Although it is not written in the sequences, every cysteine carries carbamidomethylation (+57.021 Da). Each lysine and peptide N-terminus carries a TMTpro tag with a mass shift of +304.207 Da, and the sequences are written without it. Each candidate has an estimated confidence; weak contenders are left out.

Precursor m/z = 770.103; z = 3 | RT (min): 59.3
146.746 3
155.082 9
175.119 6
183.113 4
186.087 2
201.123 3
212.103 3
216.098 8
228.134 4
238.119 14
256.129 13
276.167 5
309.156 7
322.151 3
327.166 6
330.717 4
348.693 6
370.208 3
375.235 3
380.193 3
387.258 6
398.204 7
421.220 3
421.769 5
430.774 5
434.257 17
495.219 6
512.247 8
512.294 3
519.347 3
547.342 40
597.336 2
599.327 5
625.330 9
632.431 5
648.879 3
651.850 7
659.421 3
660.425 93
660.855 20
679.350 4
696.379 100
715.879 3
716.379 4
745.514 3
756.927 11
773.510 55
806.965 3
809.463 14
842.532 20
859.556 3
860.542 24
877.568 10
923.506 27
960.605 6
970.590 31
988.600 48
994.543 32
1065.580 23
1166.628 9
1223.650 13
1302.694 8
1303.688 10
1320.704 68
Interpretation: ELLLSQPGTAANIPSHVTR
Reliability: 0.99
PTMs: only the fixed ones
Formula: C95[13C]7H171N27[15N]2O31
Calculated mass: 2307.2871 Da
Backbone bonds with an ion: 18 of 18
Organism: Mus musculus
Neutral mass: 2307.287 Da
Ions assigned: 155.082: int PG; 175.119: y1; 183.113: int LS-H2O; 186.087: int AN; 201.123: int LS; 216.098: int SQ; 228.134: int NI; 238.119: int PGT-H2O; 256.129: int PGT; 276.167: y2; 322.151: int PSH; 327.166: int PGTA; 348.693: y6 2+; 370.208: int AANI; 375.235: y3; 398.204: int PGTAA; 421.220: int PSHV; 434.257: b1; 512.247: int PGTAAN; 512.294: y4; 519.347: a2; 547.342: b2; 599.327: y5; 632.431: a3; 651.850: y13-H2O 2+; 660.425: b3; 660.855: y13 2+; 679.350: y6-NH3; 696.379: y6; 715.879: y14-H2O 2+; 716.379: y14-H2O 2+ 13C; 745.514: a4; 773.510: b4; 809.463: y7; 842.532: b5-H2O; 860.542: b5; 923.506: y8; 960.605: a6; 970.590: b6-H2O; 988.600: b6; 994.543: y9; 1065.580: y10; 1166.628: y11; 1223.650: y12; 1302.694: y13-H2O; 1303.688: y13-H2O 13C; 1320.704: y13

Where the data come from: Sample from Mus musculus. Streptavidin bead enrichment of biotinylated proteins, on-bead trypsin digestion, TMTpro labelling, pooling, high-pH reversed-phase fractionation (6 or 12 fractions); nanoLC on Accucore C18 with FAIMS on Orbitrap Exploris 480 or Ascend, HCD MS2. Experimental condition: extract: streptavidin-enriched biotinylated proteins; fraction: fraction 8. Digestion of the proteins employed trypsin. Note that fragmentation was by HCD.